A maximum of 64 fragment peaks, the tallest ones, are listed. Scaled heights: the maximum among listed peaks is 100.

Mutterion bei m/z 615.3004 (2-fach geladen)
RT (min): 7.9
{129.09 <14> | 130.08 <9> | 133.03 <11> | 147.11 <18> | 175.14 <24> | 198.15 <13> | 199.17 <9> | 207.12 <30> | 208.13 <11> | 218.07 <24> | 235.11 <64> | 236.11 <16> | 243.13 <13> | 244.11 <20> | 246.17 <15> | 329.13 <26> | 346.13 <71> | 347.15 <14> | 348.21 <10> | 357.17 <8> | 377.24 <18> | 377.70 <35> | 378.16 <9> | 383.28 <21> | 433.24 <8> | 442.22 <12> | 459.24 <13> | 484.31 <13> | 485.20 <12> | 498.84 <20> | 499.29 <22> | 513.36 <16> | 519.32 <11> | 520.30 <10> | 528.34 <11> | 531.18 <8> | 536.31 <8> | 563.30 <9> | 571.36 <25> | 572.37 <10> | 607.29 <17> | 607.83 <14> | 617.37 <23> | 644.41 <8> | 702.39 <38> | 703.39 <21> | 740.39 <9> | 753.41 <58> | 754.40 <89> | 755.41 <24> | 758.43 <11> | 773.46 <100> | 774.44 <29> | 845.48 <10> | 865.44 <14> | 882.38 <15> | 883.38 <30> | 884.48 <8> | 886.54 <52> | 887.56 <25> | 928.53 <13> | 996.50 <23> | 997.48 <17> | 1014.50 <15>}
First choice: SFIEPHQTDR (very strong)
Elemental formula: C53H80N16O18
Calculated mass: 1228.5836 Da
Mass error: +2.1 ppm
Backbone bonds with an ion: 5 of 9
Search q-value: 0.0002
Precursor neutral mass: 1228.586 Da
Order not shown by the fragments: S1-F2, P5-H6, Q7-D9
Labelled peaks:
235.11 → b2
753.41 → y6
207.12 → a2
175.14 → y1
377.24 → y6^2
882.38 → y7
865.44 → y7-17
459.24 → b4-18
519.32 → y4

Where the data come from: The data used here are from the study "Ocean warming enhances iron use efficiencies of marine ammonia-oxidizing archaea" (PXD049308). The sample analysed here came from Nitrosopumilus maritimus SCM1. Recorded for this sample: strain: SCM1; material: whole cells; medium: trace metal clean medium with 1 mM ammonia. The digesting enzyme was trypsin. Mass spectrometer used: Orbitrap Fusion. Fragments were measured at unit resolution, so match them within 0.5 m/z.